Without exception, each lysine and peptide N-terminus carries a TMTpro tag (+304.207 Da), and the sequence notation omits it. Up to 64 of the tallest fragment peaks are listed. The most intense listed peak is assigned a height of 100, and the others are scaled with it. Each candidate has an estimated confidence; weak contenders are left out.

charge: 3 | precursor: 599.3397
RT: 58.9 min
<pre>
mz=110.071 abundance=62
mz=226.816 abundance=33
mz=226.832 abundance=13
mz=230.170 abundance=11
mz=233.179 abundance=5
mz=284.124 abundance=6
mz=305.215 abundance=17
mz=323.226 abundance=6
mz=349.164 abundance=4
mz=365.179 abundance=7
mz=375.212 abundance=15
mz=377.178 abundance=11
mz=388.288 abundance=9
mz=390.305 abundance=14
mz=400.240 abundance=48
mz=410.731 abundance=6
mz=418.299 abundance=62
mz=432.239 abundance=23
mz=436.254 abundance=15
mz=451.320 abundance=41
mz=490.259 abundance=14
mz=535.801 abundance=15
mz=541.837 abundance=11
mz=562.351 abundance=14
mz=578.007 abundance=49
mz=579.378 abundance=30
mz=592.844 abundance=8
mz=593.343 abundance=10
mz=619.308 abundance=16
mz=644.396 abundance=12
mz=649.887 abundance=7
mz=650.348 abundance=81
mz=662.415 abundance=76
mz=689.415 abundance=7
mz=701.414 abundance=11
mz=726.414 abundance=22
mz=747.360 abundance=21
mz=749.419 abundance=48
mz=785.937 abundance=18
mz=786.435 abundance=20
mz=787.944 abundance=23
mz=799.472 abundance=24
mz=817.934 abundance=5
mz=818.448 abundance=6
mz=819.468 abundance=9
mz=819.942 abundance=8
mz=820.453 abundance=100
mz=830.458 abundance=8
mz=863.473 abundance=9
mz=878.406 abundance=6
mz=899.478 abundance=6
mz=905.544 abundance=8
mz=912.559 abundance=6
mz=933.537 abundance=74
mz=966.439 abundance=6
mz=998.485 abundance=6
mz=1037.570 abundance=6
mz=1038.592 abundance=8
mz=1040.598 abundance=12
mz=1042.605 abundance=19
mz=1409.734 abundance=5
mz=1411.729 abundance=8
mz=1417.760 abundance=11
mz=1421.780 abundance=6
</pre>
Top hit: MVDVALHM[Oxidation]QK
How sure: 0.99
Alternatives: -
Chemical formula: C66[13C]14H136N16[15N]4O21S2 | Calculated monoisotopic mass: 1794.9981 Da | Mass error: -0.5 ppm | Matched intensity: 60% | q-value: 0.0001 | Residues whose order the peaks leave open: V2-D3
Interpreted peaks: b5 at 820.45 | b3 at 650.35 | y3-CH4SO at 662.42 | b6 at 933.54 | imm(H) at 110.07 | p-CH4SO(3+) at 578.01 | y4-CH4SO(2+) at 400.24 | b4 at 749.42 | y1 at 451.32 | y2 at 579.38 | y4-CH4SO at 799.47 | y4(2+) at 432.24 | y3 at 726.41 | whole tag at 305.22 | b7(2+) at 535.80 | b1 at 436.25 | y2-NH3 at 562.35 | y4 at 863.47 | a6 at 905.54 | y5-CH4SO at 912.56

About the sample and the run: organism=Bdellovibrio bacteriovorus HD100. Sample details: strain: HD100 and K-12 MG1655; material: cell pellet; genotype: wild type; medium: Ca/HEPES buffer. Protease used: trypsin. The instrument was Orbitrap Fusion Lumos.